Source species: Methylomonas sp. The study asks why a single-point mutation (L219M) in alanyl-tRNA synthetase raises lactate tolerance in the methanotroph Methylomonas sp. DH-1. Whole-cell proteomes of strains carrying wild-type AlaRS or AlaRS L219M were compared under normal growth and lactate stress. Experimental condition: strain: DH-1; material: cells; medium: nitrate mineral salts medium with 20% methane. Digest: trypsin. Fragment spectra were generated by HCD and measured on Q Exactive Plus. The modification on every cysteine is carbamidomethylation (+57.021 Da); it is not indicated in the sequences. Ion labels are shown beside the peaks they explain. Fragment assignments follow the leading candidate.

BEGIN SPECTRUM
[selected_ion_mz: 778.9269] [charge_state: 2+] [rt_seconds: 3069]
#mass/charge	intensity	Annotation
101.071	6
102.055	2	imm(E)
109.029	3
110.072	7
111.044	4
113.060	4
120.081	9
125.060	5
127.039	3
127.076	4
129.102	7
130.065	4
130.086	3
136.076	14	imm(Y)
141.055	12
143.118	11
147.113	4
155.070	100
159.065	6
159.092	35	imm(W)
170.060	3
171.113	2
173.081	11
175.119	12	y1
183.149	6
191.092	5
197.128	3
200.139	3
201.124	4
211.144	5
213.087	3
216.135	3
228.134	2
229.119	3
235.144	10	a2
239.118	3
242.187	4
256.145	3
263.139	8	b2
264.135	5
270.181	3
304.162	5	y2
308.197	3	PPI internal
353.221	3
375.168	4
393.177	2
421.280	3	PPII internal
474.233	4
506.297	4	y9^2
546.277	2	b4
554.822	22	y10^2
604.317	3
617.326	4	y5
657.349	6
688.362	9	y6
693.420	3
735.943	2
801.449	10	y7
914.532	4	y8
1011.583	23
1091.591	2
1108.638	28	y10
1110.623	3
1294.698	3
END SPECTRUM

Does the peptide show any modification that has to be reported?
Negative.

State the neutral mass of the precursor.
1555.839 Da, i.e. (m/z − 1.00728) × 2.

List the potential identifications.
YVWPPIIAALEER, 0.99

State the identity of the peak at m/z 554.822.
Ion y10^2 is the peak at m/z 554.822: the last 10 residues (PPIIAALEER), charge 2+.

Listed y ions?
y1, y2, y5, y6, y7, y8, y9 and y10.